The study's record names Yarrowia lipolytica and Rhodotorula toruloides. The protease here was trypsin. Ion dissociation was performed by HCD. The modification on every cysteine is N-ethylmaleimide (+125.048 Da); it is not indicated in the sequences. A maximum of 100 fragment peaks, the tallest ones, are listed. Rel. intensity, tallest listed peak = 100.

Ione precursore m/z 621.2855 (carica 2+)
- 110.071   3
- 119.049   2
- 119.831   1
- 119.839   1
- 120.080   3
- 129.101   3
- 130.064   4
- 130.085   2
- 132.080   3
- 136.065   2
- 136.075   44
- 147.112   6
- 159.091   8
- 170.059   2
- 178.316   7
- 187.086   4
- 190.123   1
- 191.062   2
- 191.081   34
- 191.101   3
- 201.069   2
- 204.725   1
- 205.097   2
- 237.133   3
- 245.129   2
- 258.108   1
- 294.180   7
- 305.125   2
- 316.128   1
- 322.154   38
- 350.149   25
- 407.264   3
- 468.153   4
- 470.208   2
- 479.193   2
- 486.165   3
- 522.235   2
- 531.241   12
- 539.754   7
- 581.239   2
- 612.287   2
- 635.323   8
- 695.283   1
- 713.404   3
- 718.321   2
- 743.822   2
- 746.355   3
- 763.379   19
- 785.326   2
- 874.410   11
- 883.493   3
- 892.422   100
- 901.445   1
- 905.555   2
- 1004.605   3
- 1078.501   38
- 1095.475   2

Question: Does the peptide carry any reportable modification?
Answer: Nope.

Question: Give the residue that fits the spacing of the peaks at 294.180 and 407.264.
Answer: Gap: 113.084 | Match: leucine or isoleucine (L/I) | Residue mass: 113.084

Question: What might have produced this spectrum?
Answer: YWEQCIFK
Reliability: 0.99

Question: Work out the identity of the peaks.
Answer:
y1 +K	147.112
y2 +F	294.180
y3 +I	407.264
y4 +C	635.323
y5 +Q	763.379
y6 +E	892.422
y7 +W	1078.501
y7++	539.754
b2 +YW	350.149
b3 +E	479.193
y1-H2O	129.101
y1-NH3	130.085
y5-NH3	746.355
y6-H2O	874.410
y7-NH3++	531.241
a2	322.154
prec-H2O++	612.287
int EQ	258.108
int WE	316.128
int EQC-H2O	468.153
int QCI	470.208
int EQC	486.165
Imm-F	120.080
Imm-Y	136.075
Imm-W	159.091

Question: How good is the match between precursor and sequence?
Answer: Expected m/z 621.2866; deviation -1.8 ppm.

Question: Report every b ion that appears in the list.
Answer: b2 and b3.

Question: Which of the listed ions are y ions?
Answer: y1, y2, y3, y4, y5, y6 and y7.